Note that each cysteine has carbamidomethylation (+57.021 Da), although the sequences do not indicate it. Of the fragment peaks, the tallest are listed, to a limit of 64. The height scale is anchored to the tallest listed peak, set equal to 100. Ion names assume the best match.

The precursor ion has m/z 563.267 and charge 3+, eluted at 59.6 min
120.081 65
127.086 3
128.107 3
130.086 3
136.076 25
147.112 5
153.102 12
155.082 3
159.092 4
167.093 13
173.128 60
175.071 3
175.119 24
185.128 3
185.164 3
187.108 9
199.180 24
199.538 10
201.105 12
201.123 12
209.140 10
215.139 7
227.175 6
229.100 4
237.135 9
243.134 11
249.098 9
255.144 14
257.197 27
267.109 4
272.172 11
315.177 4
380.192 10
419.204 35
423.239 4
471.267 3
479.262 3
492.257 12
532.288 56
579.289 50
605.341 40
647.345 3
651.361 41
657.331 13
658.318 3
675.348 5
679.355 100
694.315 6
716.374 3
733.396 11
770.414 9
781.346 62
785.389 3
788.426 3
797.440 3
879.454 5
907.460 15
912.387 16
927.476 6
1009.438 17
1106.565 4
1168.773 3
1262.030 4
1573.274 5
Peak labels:
Imm-F 120.081
Imm-Y 136.076
y1 175.119
int PM-CO 201.105
int PM 229.100
y2-NH3 255.144
y2 272.172
b6-NH3²⁺ 380.192
b3 419.204
y4 492.257
b4 532.288
y5 579.289
a5 651.361
b5 679.355
y6 694.315
y7 781.346
y8 912.387
y9 1009.438
Peptide call: RFDLFPMSDSGYPR (confident)
Mods: none; Formula: C76H110N20O22S; Theoretical neutral mass: 1686.7824 Da; Share of listed intensity explained: 58%; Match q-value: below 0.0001; Precursor neutral mass: 1686.779 Da

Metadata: Sample: Schistosoma mansoni. The sample: material: esophageal fragment; time: adult, 45 days after mouse infection. Enzyme: trypsin.